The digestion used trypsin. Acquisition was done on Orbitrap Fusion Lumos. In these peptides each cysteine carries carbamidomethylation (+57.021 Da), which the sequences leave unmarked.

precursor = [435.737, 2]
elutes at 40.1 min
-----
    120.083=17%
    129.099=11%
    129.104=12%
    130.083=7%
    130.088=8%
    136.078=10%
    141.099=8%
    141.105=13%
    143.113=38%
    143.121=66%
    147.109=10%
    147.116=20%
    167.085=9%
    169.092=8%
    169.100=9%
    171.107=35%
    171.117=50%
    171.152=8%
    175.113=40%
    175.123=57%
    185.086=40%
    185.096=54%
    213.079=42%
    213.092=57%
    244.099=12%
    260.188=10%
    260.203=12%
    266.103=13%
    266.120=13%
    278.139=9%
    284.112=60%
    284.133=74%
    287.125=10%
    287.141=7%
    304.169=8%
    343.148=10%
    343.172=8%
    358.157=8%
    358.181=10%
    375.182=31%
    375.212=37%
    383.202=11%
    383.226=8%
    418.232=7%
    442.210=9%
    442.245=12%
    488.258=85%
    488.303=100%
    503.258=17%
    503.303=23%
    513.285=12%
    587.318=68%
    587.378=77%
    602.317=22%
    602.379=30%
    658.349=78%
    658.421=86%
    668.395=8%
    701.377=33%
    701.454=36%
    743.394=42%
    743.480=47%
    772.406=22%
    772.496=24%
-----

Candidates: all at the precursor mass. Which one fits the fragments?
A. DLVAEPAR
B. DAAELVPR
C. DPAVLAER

Option C, DPAVLAER. Matching b and y ions: 1 for A, 1 for B and 6 for C.

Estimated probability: 0.99
Peak labels: 175.12 is y1 +R | 304.17 is y2 +E | 375.21 is y3 +A | 213.09 is b2 +DP | 284.13 is b3 +A | 383.20 is b4 +V | 287.14 is y2-NH3 | 358.18 is y3-NH3 | 266.12 is b3-H2O | 185.10 is a2